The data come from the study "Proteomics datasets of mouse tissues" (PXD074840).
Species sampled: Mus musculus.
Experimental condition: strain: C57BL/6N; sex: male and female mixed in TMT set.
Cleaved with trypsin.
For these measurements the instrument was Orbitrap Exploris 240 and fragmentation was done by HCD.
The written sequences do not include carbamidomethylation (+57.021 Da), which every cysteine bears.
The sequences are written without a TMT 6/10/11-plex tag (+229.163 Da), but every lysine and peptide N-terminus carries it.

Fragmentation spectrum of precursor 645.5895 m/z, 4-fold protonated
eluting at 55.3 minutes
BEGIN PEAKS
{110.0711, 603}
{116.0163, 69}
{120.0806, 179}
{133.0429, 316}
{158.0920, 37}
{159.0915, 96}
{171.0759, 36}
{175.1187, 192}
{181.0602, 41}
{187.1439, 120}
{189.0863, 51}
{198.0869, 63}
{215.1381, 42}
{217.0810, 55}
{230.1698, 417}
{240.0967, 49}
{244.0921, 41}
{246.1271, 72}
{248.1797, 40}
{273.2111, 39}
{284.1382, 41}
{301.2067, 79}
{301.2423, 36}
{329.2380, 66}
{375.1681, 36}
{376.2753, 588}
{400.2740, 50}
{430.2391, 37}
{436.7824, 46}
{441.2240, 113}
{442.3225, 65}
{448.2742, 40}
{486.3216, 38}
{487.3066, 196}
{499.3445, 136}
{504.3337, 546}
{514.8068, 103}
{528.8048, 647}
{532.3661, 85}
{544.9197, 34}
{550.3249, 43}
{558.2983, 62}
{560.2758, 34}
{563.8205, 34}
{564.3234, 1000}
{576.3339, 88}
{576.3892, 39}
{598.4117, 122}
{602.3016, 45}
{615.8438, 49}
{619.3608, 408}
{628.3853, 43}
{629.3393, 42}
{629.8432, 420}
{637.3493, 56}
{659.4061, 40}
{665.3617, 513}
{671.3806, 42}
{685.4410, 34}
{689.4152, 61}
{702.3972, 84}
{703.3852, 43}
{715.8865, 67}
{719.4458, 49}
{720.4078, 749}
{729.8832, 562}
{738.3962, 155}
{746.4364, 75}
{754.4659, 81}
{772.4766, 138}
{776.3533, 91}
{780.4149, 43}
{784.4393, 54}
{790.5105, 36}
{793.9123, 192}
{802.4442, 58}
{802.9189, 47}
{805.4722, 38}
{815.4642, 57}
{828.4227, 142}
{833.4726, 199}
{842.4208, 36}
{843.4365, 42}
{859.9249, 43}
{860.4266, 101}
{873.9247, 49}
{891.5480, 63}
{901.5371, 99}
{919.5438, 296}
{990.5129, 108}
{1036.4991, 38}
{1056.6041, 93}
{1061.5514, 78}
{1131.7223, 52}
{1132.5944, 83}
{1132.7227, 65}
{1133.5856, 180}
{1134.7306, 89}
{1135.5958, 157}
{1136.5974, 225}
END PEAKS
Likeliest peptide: VIGVSSFHAMAEQCITDQK (0.99)
Mods: only the fixed ones
Theoretical neutral mass: 2578.3289 Da
Precursor mass error: -0.0 ppm
Bonds covered: 18 of 18
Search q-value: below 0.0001
Protein match: Quinone oxidoreductase-like protein 2 (Cryzl2, Q3UNZ8)
Position in protein: 109-127
Species: Mus musculus
Neutral mass: 2578.329 Da
Matched peaks: {"Imm-H": 110.0711, "Imm-F": 120.0806, "Imm-C(cam)": 133.0429, "internal-IT-CO": 187.1439, "internal-TD-CO": 189.0863, "internal-IT": 215.1381, "internal-TD": 217.0810, "intact tag": 230.1698, "internal-DQ": 244.0921, "a(1)": 301.2423, "b(1)": 329.2380, "internal-CIT": 375.1681, "y(1)": 376.2753, "b(2)": 442.3225, "y(2)-H2O": 486.3216, "y(2)-NH3": 487.3066, "b(3)": 499.3445, "y(2)": 504.3337, "b(8)++": 528.8048, "b(9)++": 564.3234, "b(4)": 598.4117, "y(3)": 619.3608, "b(10)++": 629.8432, "b(11)++": 665.3617, "b(5)": 685.4410, "y(4)-H2O": 702.3972, "y(4)-NH3": 703.3852, "y(4)": 720.4078, "b(12)++": 729.8832, "b(6)-H2O": 754.4659, "b(6)": 772.4766, "b(13)++": 793.9123, "b(14)++": 873.9247, "a(7)": 891.5480, "b(7)-H2O": 901.5371, "b(7)": 919.5438, "b(8)": 1056.6041}